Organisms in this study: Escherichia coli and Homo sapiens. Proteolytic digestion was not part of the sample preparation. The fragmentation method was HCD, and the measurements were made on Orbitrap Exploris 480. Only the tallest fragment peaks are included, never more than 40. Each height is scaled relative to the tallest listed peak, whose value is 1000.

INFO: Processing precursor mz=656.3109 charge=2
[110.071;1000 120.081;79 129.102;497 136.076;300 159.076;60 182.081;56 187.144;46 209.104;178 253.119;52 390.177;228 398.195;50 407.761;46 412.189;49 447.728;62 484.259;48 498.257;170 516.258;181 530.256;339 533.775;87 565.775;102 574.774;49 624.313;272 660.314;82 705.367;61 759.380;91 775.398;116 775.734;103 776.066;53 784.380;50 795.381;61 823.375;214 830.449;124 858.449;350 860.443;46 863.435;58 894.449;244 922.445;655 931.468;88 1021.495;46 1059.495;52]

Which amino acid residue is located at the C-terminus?
Tyrosine (Y).

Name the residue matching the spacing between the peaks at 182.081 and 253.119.
The observed gap, 71.038, agrees with the residue mass of alanine (A), 71.037.

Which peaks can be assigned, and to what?
m/z 110.071: imm(H)
m/z 136.076: imm(Y)
m/z 159.076: a2
m/z 182.081: y1
m/z 209.104: int HA
m/z 253.119: y2
m/z 390.177: y3
m/z 412.189: b7^2
m/z 530.256: b9^2
m/z 565.775: b10^2
m/z 624.313: precursor-CH4SO^2
m/z 660.314: b6
m/z 759.380: b7-CH4SO
m/z 795.381: a7
m/z 823.375: b7
m/z 858.449: b8-CH4SO
m/z 894.449: a8
m/z 922.445: b8
m/z 1059.495: b9

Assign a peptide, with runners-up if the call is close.
ADRVAM(ox)YVHAY
Posterior probability: 0.99

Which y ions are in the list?
y1, y2 and y3.

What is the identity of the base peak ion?
The ion imm(H) accounts for m/z 110.071: the immonium ion of histidine.